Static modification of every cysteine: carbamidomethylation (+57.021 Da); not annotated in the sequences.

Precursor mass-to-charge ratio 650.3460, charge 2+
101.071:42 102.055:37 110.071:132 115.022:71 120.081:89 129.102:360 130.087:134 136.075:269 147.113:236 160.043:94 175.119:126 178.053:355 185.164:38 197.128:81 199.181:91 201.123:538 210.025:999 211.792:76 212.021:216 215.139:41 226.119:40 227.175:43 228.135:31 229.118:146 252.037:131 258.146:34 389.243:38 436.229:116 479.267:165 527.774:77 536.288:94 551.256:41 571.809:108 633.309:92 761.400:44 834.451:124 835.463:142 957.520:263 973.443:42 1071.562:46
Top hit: DINPVKDELEK - firm
Formula: C56H94N14O21; Precursor error: +4.3 ppm; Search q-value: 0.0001
Labelled peaks:
101.071 42 unassigned
102.055 37 imm E
110.071 132 unassigned
115.022 71 unassigned
120.081 89 unassigned
129.102 360 y1-H2O+
130.087 134 y1-NH3+
136.075 269 unassigned
147.113 236 y1+
160.043 94 unassigned
175.119 126 unassigned
178.053 355 unassigned
185.164 38 unassigned
197.128 81 unassigned
199.181 91 unassigned
201.123 538 a2+
210.025 999 unassigned
211.792 76 unassigned
212.021 216 unassigned
215.139 41 unassigned
226.119 40 unassigned
227.175 43 unassigned
228.135 31 unassigned
229.118 146 b2+
252.037 131 unassigned
258.146 34 y2-H2O+
389.243 38 y3+
436.229 116 unassigned
479.267 165 y8++
527.774 77 y9-NH3++
536.288 94 y9++
551.256 41 unassigned
571.809 108 unassigned
633.309 92 y5+
761.400 44 y6+
834.451 124 unassigned
835.463 142 unassigned
957.520 263 y8+
973.443 42 unassigned
1071.562 46 y9+

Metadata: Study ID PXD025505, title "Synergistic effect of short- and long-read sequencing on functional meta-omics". The sample: organism: human gut metagenome; material: feces; clinical group: healthy; extract: protein fraction from sequential DNA/RNA/protein extraction, in-gel tryptic digest. The proteins had been digested by trypsin. Which instrument? Q Exactive HF.